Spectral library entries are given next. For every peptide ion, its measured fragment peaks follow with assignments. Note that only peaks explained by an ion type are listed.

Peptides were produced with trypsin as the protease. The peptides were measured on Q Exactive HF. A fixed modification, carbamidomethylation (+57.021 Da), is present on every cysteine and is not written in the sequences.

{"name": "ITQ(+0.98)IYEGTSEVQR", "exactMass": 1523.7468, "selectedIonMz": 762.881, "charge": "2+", "ms2": {"1310.625": [7, "y11"], "1181.577": [18, "y10"], "1068.494": [100, "y9"], "905.430": [50, "y8"], "887.418": [5, "y8-H2O"], "776.390": [6, "y7"], "719.363": [2, "y6"], "534.751": [6, "y9²⁺"], "457.265": [6, "b4"], "429.271": [5, "a4"], "344.180": [39, "b3"], "326.170": [46, "b3-H2O"], "231.097": [3, "int(TQ(+0.98))"], "215.139": [19, "b2"], "197.128": [27, "b2-H2O"], "187.144": [9, "a2"], "175.118": [18, "y1"]}}
Match probability: 99%